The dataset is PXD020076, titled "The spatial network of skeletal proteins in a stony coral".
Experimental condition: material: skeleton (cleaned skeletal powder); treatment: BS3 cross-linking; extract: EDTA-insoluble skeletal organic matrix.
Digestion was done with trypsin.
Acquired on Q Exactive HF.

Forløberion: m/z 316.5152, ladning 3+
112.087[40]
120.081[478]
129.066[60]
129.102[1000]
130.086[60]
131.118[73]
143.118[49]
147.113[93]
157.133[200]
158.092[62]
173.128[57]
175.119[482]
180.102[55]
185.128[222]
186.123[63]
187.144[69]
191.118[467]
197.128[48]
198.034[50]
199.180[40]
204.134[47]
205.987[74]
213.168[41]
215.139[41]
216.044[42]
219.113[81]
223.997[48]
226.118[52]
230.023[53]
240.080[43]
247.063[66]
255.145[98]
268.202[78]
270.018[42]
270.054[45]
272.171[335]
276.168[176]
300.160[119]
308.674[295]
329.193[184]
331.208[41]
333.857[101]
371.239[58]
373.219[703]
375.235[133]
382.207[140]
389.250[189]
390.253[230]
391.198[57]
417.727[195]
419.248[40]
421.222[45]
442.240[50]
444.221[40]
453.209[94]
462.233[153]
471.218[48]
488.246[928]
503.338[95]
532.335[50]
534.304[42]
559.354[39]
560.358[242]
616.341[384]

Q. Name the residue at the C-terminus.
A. Arginine, written R.

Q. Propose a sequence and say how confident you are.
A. IAFKN[Deamidated]TPR (secure)

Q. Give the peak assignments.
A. immonium R-NH3 112.087, immonium F 120.081, a2 157.133, y1-NH3 158.092, y1 175.119, b2 185.128, internal-AF-CO 191.118, internal-AF 219.113, y2-NH3 255.145, y2 272.171, internal-FK 276.168, y5-NH3++ 300.160, y5++ 308.674, y3 373.219, y6++ 382.207, internal-FKN[Deamidated] 391.198, y7++ 417.727, internal-AFKN[Deamidated] 462.233, y4-NH3 471.218, y4 488.246, y5 616.341

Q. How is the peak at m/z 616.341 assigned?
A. m/z 616.341, ion y5, the last 5 residues (KNTPR), charge 1+.

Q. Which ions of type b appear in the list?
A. b2.

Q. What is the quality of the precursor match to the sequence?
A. Using the theoretical m/z of 316.5151, one obtains an error of +0.2 ppm.

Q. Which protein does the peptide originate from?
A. C3/C5 convertase (C3, A0A2B4SDG2), residues 1217 to 1224.